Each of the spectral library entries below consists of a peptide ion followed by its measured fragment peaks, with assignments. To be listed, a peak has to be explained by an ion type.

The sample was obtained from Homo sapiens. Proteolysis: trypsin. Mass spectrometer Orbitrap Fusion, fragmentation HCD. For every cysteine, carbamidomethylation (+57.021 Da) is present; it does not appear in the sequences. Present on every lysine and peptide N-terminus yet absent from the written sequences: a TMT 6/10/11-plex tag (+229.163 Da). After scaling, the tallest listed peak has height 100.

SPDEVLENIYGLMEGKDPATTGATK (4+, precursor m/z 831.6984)
136.0756 9 Imm-Y
230.1702 13 whole tag
243.1338 10 internal LE
244.0925 12 internal EN
357.1768 12 internal LEN
376.2754 14 y1
477.3232 22 y2
529.2808 9 b3
530.3159 8 internal GKD
548.3604 11 y3
605.3818 31 y4
658.3248 32 b4
706.4293 23 y5
724.4312 10 y10^2+
752.9412 51 y11^2+
757.3934 100 b5
807.4783 16 y6
817.4625 40 y12^2+
870.4775 47 b6
882.9824 48 y13^2+
939.5250 15 y14^2+
968.0350 64 y15^2+
975.5671 43 y8
999.5203 33 b7
1040.5610 8 y16-H2O^2+
1049.5668 68 y16^2+
1090.5940 9 y9
1113.5623 68 b8
1175.1072 9 b17^2+
1226.6477 19 b9
Certainty: confident